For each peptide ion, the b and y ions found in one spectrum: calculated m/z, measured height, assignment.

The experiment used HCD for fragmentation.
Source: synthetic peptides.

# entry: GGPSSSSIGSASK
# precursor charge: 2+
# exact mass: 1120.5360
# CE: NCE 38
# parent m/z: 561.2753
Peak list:
115.050 | 8 [b2]
147.113 | 30 [y1]
212.103 | 24 [b3]
234.145 | 36 [y2]
299.135 | 12 [b4]
305.182 | 28 [y3]
392.214 | 27 [y4]
449.235 | 79 [y5]
504.254 | 57 [y11++]
562.320 | 33 [y6]
649.352 | 45 [y7]
736.384 | 76 [y8]
823.416 | 100 [y9]
910.448 | 99 [y10]
END

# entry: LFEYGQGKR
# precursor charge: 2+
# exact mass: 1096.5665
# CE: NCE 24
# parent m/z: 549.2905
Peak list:
175.119 | 9 [y1]
261.160 | 52 [b2]
273.161 | 1 [y5++]
303.214 | 1 [y2]
354.693 | 6 [y6++]
360.235 | 7 [y3]
390.202 | 29 [b3]
419.214 | 36 [y7++]
488.294 | 5 [y4]
492.749 | 61 [y8++]
545.315 | 43 [y5]
553.266 | 5 [b4]
708.379 | 59 [y6]
738.346 | 2 [b6]
837.421 | 100 [y7]
923.462 | 3 [b8]
984.490 | 11 [y8]
END

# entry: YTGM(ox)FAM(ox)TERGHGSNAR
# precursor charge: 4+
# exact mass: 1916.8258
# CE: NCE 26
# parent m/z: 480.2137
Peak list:
175.119 | 7 [y1]
265.118 | 20 [b2]
362.180 | 3 [y10+++]
427.721 | 5 [y8++]
434.870 | 7 [y12+++]
472.201 | 5 [b12+++]
483.893 | 28 [y13+++]
492.242 | 6 [y9++]
504.252 | 12 [y5]
532.905 | 16 [y14+++]
542.766 | 22 [y10++]
551.912 | 100 [y15+++]
585.595 | 66 [y16+++]
616.283 | 31 [y11++]
641.311 | 6 [y6]
651.802 | 39 [y12++]
687.281 | 3 [b6]
698.333 | 4 [y7]
725.336 | 56 [y13++]
798.854 | 3 [y14++]
END

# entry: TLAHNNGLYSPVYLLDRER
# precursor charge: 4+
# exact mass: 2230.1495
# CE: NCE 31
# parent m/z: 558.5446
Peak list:
175.119 | 18 [y1]
215.139 | 16 [b2]
230.635 | 4 [y3++]
304.162 | 2 [y2]
326.164 | 5 [b6++]
354.675 | 9 [b7++]
387.552 | 23 [y9+++]
411.217 | 3 [b8++]
416.563 | 4 [y10+++]
423.235 | 3 [b4]
460.263 | 12 [y3]
482.764 | 15 [y7++]
532.298 | 12 [y8++]
536.265 | 5 [b10++]
537.278 | 8 [b5]
580.825 | 93 [y9++]
624.341 | 77 [y10++]
649.334 | 8 [y16+++]
673.013 | 10 [y17+++]
688.374 | 4 [y5]
705.872 | 100 [y11++]
708.342 | 33 [b7]
762.414 | 7 [y12++]
790.925 | 5 [y13++]
821.426 | 20 [b8]
847.947 | 4 [y14++]
904.968 | 10 [y15++]
984.490 | 3 [b9]
END